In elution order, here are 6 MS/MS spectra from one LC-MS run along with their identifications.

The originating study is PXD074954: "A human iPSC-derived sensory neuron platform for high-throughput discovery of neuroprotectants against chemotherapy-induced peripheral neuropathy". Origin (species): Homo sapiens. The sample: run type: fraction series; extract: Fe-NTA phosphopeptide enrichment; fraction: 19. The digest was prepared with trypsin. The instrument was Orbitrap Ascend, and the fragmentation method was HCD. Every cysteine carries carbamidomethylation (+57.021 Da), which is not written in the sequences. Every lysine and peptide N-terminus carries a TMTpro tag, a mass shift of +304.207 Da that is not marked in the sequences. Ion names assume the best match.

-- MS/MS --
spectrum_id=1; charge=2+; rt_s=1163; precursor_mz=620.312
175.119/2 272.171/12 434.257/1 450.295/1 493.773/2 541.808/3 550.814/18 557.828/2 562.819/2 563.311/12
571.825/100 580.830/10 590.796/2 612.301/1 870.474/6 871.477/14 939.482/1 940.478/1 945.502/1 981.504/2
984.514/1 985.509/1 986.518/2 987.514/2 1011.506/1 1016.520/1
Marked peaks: 272.171 y2, 870.474 b6-H3PO4, 175.119 y1, 434.257 b1
Likeliest peptide: ERPGGS(ph)PR
Estimated probability: 90%
Formula: C42[13C]7H84N15[15N]2O18P; From protein: Zinc finger protein 696 (ZNF696, Q9H7X3)

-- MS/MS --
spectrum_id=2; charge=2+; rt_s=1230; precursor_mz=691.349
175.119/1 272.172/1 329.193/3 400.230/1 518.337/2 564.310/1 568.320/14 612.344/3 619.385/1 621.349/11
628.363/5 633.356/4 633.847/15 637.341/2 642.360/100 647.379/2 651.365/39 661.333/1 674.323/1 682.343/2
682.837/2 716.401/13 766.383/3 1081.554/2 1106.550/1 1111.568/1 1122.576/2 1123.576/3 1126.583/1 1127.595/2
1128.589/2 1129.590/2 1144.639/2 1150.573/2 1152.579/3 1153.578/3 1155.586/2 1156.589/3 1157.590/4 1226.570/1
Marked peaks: 642.360 prec-H3PO4 2+, 568.320 y6, 716.401 b4-H3PO4, 329.193 y3, 766.383 y8-H3PO4, 637.341 y7-H3PO4, 518.337 b2, 682.343 prec-H2O 2+, 647.379 b3, 682.837 prec-NH3 2+, 400.230 y4, 175.119 y1, 619.385 a3, 272.172 y2
Likeliest peptide: GRES(ph)PAAGPR
Estimated probability: 99%
Formula: C48[13C]7H94N17[15N]2O20P; From protein: Bromodomain adjacent to zinc finger domain protein 2A (BAZ2A, Q9UIF9)

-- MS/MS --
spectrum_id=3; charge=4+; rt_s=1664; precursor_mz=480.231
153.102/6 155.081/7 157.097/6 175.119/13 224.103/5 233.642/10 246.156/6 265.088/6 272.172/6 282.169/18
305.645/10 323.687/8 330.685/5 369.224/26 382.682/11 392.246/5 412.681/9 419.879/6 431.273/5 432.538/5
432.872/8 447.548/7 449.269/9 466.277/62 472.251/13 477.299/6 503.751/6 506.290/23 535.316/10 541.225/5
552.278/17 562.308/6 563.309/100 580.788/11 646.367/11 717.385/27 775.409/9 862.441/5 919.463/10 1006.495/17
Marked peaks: 563.309 b4, 466.277 y4, 717.385 b6, 369.224 y3, 506.290 b3, 282.169 y5 2+, 1006.495 y10-H3PO4, 552.278 y11-H3PO4 2+, 175.119 y1, 646.367 y6-H3PO4, 580.788 y12-H3PO4 2+, 535.316 a4, 233.642 y4 2+, 919.463 y9-H3PO4, 449.269 b2, 775.409 y7-H3PO4, 323.687 y6-H3PO4 2+, 155.081 GP internal, 503.751 y10-H3PO4 2+, 272.172 y2, 862.441 y8-H3PO4, 392.246 b1
Likeliest peptide: SGGGPGPSGSET(ph)PPPPR
Estimated probability: 95%
Formula: C72[13C]7H126N21[15N]2O30P; From protein: Inositol-trisphosphate 3-kinase B (ITPKB, P27987)

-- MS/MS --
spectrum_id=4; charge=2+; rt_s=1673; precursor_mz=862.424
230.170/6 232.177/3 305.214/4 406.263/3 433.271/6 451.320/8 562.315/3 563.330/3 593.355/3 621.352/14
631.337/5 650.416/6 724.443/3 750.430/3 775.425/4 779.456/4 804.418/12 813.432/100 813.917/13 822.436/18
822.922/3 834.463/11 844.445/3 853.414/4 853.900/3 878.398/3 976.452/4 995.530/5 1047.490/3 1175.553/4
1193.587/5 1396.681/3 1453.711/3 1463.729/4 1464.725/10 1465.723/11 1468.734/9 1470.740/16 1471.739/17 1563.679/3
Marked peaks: 813.432 prec-H3PO4 2+, 451.320 y1, 650.416 y3, 433.271 b1, 631.337 b3-H3PO4, 995.530 y6, 1193.587 y8-H3PO4, 853.414 prec-H2O 2+, 305.214 tag ion, 779.456 y4, 1175.553 b8-H3PO4, 976.452 b6-H3PO4, 562.315 b2, 853.900 prec-NH3 2+, 1047.490 b7-H3PO4
Likeliest peptide: QES(ph)SEEAQK
Estimated probability: 98%
Formula: C56[13C]14H117N14[15N]4O29P; From protein: Myb/SANT-like DNA-binding domain-containing protein 2 (MSANTD2, Q6P1R3)

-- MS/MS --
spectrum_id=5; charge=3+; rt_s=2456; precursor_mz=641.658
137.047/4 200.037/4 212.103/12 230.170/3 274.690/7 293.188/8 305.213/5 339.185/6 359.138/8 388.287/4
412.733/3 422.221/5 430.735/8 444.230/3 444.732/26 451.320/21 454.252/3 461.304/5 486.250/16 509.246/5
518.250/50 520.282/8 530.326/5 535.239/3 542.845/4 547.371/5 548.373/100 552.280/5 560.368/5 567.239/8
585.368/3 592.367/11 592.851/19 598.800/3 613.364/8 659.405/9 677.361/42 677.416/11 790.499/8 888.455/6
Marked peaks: 548.373 y2, 677.361 b4-H3PO4, 451.320 y1, 212.103 PN internal, 677.416 y3, 659.405 y3-H2O, 790.499 y4, 359.138 M(ox)PN internal, 274.690 y2 2+, 888.455 b6-H3PO4, 530.326 b3-H3PO4, 305.213 tag ion, 461.304 b2
Likeliest peptide: GVS(ph)M(ox)PNM(ox)LEPK
Estimated probability: 99%
Formula: C67[13C]14H138N15[15N]4O27PS2; From protein: Actin-binding LIM protein 1 (ABLIM1, O14639)

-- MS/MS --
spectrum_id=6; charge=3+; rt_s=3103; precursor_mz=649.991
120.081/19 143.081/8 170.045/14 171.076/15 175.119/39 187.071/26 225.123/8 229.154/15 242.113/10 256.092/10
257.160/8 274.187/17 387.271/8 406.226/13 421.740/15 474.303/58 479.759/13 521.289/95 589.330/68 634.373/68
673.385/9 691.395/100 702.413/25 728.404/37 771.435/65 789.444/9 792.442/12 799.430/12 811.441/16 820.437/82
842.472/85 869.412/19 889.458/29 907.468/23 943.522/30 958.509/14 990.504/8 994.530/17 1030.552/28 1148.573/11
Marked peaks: 691.395 b4, 521.289 b2, 842.472 y8-H3PO4, 820.437 b5, 589.330 y5, 634.373 b3, 771.435 y7-H3PO4, 474.303 y4, 175.119 y1, 943.522 y9-H3PO4, 889.458 b6-H2O, 1030.552 y10-H3PO4, 187.071 GE internal, 702.413 y6, 907.468 b6, 869.412 y7, 274.187 y2, 421.740 y8-H3PO4 2+, 792.442 a5, 1148.573 b9-H3PO4, 673.385 b4-H2O, 990.504 b7-H2O, 257.160 y2-NH3, 387.271 y3
Likeliest peptide: TDLGESTAS(ph)LDSIVR
Estimated probability: 99%
Formula: C72[13C]7H136N19[15N]2O33P; From protein: Cadherin EGF LAG seven-pass G-type receptor 1 (CELSR1, Q9NYQ6)